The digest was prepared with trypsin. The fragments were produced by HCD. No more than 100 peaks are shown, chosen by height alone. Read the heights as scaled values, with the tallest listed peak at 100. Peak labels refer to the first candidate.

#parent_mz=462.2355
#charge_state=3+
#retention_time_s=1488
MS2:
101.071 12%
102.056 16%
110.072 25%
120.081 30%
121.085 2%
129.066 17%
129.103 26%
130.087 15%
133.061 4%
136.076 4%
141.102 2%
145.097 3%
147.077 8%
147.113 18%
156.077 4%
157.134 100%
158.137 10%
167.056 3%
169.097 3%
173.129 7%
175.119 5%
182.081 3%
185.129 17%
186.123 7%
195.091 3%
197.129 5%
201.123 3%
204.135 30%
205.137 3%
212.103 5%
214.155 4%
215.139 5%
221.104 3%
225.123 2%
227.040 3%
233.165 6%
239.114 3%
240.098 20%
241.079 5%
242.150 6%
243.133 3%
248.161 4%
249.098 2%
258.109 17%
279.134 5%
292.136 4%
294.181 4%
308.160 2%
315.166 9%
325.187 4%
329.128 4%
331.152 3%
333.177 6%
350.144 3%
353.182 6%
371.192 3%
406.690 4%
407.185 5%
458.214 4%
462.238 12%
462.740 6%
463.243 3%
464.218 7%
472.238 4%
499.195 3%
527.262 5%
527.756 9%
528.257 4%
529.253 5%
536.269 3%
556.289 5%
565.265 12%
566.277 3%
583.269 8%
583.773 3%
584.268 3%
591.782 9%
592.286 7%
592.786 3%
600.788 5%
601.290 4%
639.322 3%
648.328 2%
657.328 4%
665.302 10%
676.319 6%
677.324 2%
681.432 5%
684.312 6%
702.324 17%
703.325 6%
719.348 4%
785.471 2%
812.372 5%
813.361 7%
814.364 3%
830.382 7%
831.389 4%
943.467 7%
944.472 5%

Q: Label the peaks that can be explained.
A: 147.11 y1, 204.14 y2, 333.18 y3, 464.22 y4, 565.27 y5, 702.32 y6, 830.38 y7, 943.47 y8, 472.24 y8++, 536.27 y9++, 600.79 y10++, 657.33 y11++, 185.13 b2, 129.10 y1-H2O, 130.09 y1-NH3, 186.12 y2-H2O, 315.17 y3-H2O, 684.31 y6-H2O, 812.37 y7-H2O, 813.36 y7-NH3, 406.69 y7-H2O++, 407.19 y7-NH3++, 527.26 y9-H2O++, 527.76 y9-NH3++, 591.78 y10-H2O++, 648.33 y11-H2O++, 157.13 a2, 462.24 prec+++, 214.16 int(QI-CO), 215.14 int(IE-CO), 221.10 int(HT-H2O), 225.12 int(IE-H2O), 239.11 int(HT), 240.10 int(EQ-H2O), 242.15 int(QI), 243.13 int(IE), 258.11 int(EQ), 353.18 int(IEQ-H2O), 371.19 int(IEQ), 499.20 int(HTME), 101.07 immonium Q, 102.06 immonium E, 110.07 immonium H, 158.14 a2 13C, 205.14 y2 13C, 528.26 y9-NH3++ 13C, 592.29 y10-H2O++ 13C, 592.79 y10-H2O++ 13C2, 601.29 y10++ 13C, 703.33 y6 13C, 814.36 y7-NH3 13C, 831.39 y7 13C, 944.47 y8 13C

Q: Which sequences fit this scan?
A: AIEQIQHTMEGK [firm, 99%]